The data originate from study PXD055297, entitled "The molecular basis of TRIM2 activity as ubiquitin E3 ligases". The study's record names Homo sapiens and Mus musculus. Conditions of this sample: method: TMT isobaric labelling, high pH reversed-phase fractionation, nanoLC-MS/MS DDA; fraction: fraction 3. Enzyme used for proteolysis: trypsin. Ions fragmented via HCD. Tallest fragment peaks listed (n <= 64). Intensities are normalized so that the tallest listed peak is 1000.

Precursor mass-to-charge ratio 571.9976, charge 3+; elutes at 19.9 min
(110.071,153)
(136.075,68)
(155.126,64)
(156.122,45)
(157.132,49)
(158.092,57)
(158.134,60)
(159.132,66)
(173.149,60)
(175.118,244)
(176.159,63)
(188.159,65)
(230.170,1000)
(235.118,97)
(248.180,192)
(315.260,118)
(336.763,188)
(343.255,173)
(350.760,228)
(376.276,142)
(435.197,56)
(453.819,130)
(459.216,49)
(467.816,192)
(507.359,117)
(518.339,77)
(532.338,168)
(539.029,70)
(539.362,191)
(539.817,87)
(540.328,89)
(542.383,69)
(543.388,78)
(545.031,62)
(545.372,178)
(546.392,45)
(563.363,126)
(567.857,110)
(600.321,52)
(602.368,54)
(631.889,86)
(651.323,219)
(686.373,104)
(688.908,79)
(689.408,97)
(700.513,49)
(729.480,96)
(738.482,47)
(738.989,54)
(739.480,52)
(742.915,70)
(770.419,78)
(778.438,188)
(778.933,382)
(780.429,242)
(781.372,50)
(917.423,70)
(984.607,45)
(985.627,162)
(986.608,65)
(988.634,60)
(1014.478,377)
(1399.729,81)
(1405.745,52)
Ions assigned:
175.118 → y1
651.323 → y5
917.423 → y7
459.216 → y7^2
1014.478 → y8
686.373 → y9^2
343.255 → b1
700.513 → b2
350.760 → b2^2
467.816 → b4^2
532.338 → b5^2
567.857 → b6^2
631.889 → b7^2
688.908 → b8^2
158.092 → y1-17
435.197 → y3-17
315.260 → a1
110.071 → Imm-H
136.075 → Imm-Y
230.170 → whole tag
689.408 → b8^2+i
Potential peptides:
- [TMT6plex]-LK[TMT6plex]PHEAQNYR | 99%
Modified residues: a TMT 6/10/11-plex tag on the N-terminus and a TMT 6/10/11-plex tag on K2
Formula: C71[13C]8H126N20[15N]2O20
Error: -1.1 ppm
Bonds covered: 9 of 9
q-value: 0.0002